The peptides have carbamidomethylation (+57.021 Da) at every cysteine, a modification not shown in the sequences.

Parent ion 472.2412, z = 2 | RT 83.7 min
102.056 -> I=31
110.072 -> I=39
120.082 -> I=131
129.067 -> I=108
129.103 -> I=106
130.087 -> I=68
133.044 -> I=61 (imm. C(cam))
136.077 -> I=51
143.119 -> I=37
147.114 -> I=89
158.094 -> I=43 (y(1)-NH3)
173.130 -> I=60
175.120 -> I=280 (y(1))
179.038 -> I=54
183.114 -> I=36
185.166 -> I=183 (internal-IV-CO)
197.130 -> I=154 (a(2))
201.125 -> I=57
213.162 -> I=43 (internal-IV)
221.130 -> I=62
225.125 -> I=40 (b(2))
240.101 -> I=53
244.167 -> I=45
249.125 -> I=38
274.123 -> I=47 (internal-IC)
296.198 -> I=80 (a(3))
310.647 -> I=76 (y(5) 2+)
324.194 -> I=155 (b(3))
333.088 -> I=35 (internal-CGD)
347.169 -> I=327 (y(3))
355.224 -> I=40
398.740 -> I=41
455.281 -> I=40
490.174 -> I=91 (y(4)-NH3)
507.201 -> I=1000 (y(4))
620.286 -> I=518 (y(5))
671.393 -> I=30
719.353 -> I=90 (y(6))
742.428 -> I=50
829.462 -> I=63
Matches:
1) [Gln->pyro-Glu]-QIVICGDR: very high, 99%
Modifications: cyclisation to pyroglutamate on the N-terminus
Mass error: +9.0 ppm
Explained intensity: 71%
Species: Homo sapiens
Order not shown by the fragments: Q1-I2, G6-D7

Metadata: Material from Homo sapiens was analysed. Sample details: method: Q Exactive, LC-MS/MS. Digest: trypsin. The technique used to fragment the peptides was HCD.